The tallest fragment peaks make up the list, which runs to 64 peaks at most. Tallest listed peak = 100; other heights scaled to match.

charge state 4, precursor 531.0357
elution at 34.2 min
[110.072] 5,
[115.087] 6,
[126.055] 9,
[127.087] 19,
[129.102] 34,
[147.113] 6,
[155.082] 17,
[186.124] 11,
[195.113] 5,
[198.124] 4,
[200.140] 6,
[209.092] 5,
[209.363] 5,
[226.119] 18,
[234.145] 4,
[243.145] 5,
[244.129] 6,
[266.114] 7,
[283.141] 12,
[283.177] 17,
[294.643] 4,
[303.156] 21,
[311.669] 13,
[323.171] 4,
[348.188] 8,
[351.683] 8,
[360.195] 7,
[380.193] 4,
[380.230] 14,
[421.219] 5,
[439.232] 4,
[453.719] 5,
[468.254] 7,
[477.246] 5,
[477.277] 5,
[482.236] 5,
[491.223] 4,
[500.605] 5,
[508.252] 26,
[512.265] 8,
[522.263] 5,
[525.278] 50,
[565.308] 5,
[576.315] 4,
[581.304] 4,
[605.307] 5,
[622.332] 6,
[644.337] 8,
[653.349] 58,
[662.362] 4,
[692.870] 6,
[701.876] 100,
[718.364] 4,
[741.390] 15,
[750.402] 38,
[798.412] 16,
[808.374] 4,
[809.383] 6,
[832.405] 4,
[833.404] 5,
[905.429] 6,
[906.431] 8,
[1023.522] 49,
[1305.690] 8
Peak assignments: GP-CO internal 127.087, y1-H2O 129.102, y1 147.113, GP internal 155.082, GK internal 186.124, PP internal 195.113, b2-NH3 226.119, y2 234.145, b2 243.145, PQG internal 283.141, PGK internal 283.177, b6-NH3²⁺ 303.156, b6²⁺ 311.669, b3-NH3 323.171, y4 348.188, b7-NH3²⁺ 351.683, b7²⁺ 360.195, PQGP internal 380.193, PPGK internal 380.230, b4 468.254, b10-NH3²⁺ 477.246, y16³⁺ 500.605, b5-NH3 508.252, y11²⁺ 512.265, b5 525.278, PGKPQG internal 565.308, y12²⁺ 576.315, b6-NH3 605.307, b6 622.332, y7 644.337, y14²⁺ 653.349, b13²⁺ 662.362, y15-H2O²⁺ 692.870, y15²⁺ 701.876, y8 741.390, y16²⁺ 750.402, y9 798.412, y11 1023.522, y14 1305.690
Top candidate: NKPQGPPPPGKPQGPPAQGGSK (99%)
Modified residues: none
Molecular formula: C93H149N29O28
Calculated monoisotopic mass: 2120.1127 Da
Error: +0.5 ppm
Explained intensity: 83%
Backbone bonds with an ion: 14 of 21
Protein's organism: Homo sapiens
Observed mass: 2120.114 Da
Order not shown by the fragments: N1-K2, P3-Q4, P9-G10, P12-Q13, P16-Q18

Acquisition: Species: Homo sapiens. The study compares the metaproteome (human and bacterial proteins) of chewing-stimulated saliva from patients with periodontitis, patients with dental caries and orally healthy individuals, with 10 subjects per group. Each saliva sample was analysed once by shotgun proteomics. Recorded for this sample: material: stimulated saliva; extract: LysC and trypsin digest; method: nano-LC C18 reversed phase, Q Exactive HF, top12 DDA HCD. Fragmentation type: HCD.